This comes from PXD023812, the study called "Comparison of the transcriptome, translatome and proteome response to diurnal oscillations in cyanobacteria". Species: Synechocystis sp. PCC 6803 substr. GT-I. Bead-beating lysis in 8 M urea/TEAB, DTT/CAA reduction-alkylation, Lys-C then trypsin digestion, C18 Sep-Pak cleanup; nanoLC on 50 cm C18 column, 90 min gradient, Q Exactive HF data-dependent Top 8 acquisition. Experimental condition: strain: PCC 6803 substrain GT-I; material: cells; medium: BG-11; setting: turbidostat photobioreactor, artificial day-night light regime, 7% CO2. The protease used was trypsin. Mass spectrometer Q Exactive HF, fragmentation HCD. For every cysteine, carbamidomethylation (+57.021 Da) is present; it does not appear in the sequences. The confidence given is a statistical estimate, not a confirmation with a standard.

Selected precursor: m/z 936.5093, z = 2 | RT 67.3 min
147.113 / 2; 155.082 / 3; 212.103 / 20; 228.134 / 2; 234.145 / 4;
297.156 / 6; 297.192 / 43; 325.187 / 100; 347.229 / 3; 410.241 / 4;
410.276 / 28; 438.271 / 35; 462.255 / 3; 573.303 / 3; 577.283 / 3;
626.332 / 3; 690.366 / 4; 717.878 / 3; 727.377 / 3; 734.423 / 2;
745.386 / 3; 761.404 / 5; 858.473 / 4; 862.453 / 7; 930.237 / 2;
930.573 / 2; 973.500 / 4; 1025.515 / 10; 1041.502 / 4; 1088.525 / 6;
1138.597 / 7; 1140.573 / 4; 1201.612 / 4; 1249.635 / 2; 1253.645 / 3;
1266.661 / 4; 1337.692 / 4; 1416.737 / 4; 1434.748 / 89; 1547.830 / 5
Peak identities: 147.113 y1 +K; 234.145 y2 +S; 347.229 y3 +L; 462.255 y4 +D; 577.283 y5 +D; 690.366 y6 +L; 761.404 y7 +A; 862.453 y8 +T; 1025.515 y9 +Y; 1138.597 y10 +L; 1266.661 y11 +Q; 1337.692 y12 +A; 1434.748 y13 +P; 717.878 y13^2; 1547.830 y14 +I; 155.082 b2 +PG; 212.103 b3 +G; 325.187 b4 +L; 438.271 b5 +I; 734.423 b8 +PAQ; 1249.635 y11-NH3; 1416.737 y13-H2O; 297.192 a4; 410.276 a5; 228.134 internal-GGL; 297.156 internal-PAQ; 410.241 internal-IPAQ; 573.303 internal-PAQLY
Call: PGGLIPAQLYTALDDLSK - very strong, 99%
Mods: none; Calculated mass: 1871.0040 Da; Mass error: +0.0 ppm; Cleavages seen: 16 of 17; Source protein: Sulfite reductase [ferredoxin] (sir, P72854); Species: Synechocystis sp.; Neutral mass: 1871.004 Da; Order not shown by the fragments: P1-G2